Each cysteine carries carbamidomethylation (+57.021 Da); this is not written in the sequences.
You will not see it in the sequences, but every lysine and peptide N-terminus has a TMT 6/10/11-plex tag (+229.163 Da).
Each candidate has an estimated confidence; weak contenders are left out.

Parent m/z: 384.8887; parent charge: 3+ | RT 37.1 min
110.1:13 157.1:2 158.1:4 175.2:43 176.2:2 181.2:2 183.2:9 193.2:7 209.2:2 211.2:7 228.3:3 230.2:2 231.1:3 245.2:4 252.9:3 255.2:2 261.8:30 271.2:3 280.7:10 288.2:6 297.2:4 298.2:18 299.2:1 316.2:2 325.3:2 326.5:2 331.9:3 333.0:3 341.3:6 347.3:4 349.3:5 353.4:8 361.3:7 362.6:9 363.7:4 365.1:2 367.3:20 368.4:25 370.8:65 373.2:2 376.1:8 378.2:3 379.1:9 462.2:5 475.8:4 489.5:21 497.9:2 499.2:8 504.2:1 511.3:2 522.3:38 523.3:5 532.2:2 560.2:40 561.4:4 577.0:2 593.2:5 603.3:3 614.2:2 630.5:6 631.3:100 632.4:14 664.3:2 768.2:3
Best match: MQAAHPIR (99%)
Modifications: only the fixed ones
Chemical formula: C47[13C]4H86N15[15N]O12S
Theoretical neutral mass: 1151.6436 Da
Precursor mass error: +0.5 ppm
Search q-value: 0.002
From protein: Pyruvate:ferredoxin oxidoreductase (PAPYR_7937, A0ABQ8UEB4)
Observed mass: 1151.644 Da
Cleavage: one end was not made by the enzyme
Order not shown by the fragments: Q2-A3, H5-P6
Fragment assignments:
  110.1 Imm-H
  158.1 y1-NH3
  175.2 y1
  261.8 y4++
  271.2 y2-NH3
  280.7 b3++
  288.2 y2
  297.2 y5++
  316.2 b4++
  361.3 b1
  367.3 y3-H2O
  379.1 prec-H2O+++
  489.5 b2 or b7++
  522.3 y4
  523.3 y4 isotope
  560.2 b3
  593.2 y5
  631.3 b4
  632.4 b4 isotope

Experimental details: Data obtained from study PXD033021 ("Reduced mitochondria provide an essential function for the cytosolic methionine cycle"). Organism: Paratrimastix pyriformis. Digestion protease: trypsin. The spectra come from Orbitrap Fusion, and fragmentation was by CID. Fragments were measured at unit resolution, so match them within 0.5 m/z.